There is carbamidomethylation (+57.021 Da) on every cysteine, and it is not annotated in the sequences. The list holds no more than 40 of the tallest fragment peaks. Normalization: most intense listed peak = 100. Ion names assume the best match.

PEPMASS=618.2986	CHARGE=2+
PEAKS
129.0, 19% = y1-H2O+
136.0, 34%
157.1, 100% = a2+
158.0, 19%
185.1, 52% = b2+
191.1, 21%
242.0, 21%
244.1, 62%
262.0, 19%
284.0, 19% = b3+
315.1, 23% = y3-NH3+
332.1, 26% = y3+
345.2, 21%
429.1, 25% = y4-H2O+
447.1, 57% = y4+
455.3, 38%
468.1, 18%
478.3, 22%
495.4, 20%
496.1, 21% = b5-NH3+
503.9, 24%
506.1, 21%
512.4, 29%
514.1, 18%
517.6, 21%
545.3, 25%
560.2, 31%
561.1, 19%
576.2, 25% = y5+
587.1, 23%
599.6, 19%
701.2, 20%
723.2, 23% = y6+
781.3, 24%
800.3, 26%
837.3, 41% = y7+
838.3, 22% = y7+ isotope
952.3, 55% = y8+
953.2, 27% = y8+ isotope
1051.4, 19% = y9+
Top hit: ALVDNFEDQGK
How sure: 99%
PTMs: none
Chemical formula: C53H82N14O20
Mass error: -0.3 ppm
Bond coverage: 7 of 10
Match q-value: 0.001
From protein: Carbohydrate-selective porin OprB (Tery_1234, Q116J0)
Location: 239-249
Taxon: Trichodesmium erythraeum
Neutral mass: 1234.583 Da
Cleavage: one end was not made by the enzyme
Stretches of unproven order: A1-L2, Q9-K11

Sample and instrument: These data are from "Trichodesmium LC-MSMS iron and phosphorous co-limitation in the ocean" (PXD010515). The sample material stems from Trichodesmium erythraeum IMS101. Experimental condition: strain: IMS101. The digesting enzyme was trypsin. These spectra were measured on Orbitrap Fusion. Fragments were measured at unit resolution, so match them within 0.5 m/z.